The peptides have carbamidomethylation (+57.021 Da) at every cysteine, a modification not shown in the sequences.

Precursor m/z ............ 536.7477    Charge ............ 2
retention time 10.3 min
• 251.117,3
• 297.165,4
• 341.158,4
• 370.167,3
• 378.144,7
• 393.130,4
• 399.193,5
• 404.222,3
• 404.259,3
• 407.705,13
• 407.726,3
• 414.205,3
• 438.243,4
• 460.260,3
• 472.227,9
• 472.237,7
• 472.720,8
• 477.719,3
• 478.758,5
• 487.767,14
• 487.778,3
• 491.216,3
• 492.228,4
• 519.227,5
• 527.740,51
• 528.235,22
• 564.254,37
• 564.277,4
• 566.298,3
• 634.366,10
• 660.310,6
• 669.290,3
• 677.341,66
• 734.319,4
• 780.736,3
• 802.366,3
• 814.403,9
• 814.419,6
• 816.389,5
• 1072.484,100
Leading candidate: EEHLCTQR
Chance of being right: 99%
Lower-ranked matches: -
Elemental formula: C42H69N15O16S | Theoretical neutral mass: 1071.4767 Da | Precursor error: +3.8 ppm | From protein: Isoform 2 of Tropomyosin alpha-3 chain (TPM3, P06753-2) | Organism: Homo sapiens
Peak assignments:
- b3-H2O, 378.144
- y6-NH3^2+, 399.193
- y3, 404.222
- y6^2+, 407.705
- y7^2+, 472.227
- p-H2O^2+, 527.740
- p-NH3^2+, 528.235
- y4, 564.254
- y5-NH3, 660.310
- y5, 677.341
- y6, 814.403
- p, 1072.484

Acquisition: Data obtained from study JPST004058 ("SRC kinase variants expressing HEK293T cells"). The origin of the sample is Homo sapiens. Sample details: strain: HEK293T; material: cell lysate; extract: TiO2 phosphopeptide enrichment. Digestion: trypsin.